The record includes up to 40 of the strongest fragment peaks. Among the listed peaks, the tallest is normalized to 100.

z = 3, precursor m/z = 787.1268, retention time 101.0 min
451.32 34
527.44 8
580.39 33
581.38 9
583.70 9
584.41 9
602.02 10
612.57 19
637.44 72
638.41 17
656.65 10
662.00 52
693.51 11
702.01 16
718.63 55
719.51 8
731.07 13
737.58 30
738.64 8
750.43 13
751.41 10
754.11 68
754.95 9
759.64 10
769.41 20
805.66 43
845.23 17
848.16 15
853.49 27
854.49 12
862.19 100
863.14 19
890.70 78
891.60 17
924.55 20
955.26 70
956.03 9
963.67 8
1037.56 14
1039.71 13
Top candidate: [+304.2071]-VAHALAEGLGVIACIGEK[+304.2071]
Confidence: confident
Close rivals: none close
Elemental formula: C93[13C]14H181N23[15N]4O29S
Source protein: Triosephosphate isomerase (TPI1, P60174)
Protein positions: 114-131
Taxon: Homo sapiens
Measured neutral mass: 2358.359 Da
Order taken from the database: V1-G8, L9-G10
Interpreted peaks:
451.32 34 y1
527.44 8 b8++
580.39 33 y2
581.38 9 y2 iso1
583.70 9 unknown
584.41 9 unknown
602.02 10 unknown
612.57 19 b10++
637.44 72 y3
638.41 17 y3 iso1
656.65 10 unknown
662.00 52 b11++
693.51 11 unknown
702.01 16 unknown
718.63 55 b12++
719.51 8 unknown
731.07 13 unknown
737.58 30 unknown
738.64 8 unknown
750.43 13 y4
751.41 10 unknown
754.11 68 b13++
754.95 9 unknown
759.64 10 unknown
769.41 20 unknown
805.66 43 b14++
845.23 17 unknown
848.16 15 unknown
853.49 27 y5
854.49 12 y5 iso1
862.19 100 b15++
863.14 19 unknown
890.70 78 b16++
891.60 17 unknown
924.55 20 y6
955.26 70 b17++
956.03 9 unknown
963.67 8 unknown
1037.56 14 y7
1039.71 13 unknown

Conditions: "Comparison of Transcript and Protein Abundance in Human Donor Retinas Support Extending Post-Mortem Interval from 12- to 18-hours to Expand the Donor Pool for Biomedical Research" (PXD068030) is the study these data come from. The material is from Homo sapiens. Sample details: material: retina (macular punch inferior to fovea); mixed in multiplex: post-mortem interval 12 h and 18 h, 7 donors; fraction: high pH fraction 32% acetonitrile. The proteins were cleaved with trypsin. For these measurements the instrument was Orbitrap Eclipse and fragmentation was done by CID. Expect fragment mass errors of up to 0.5 m/z.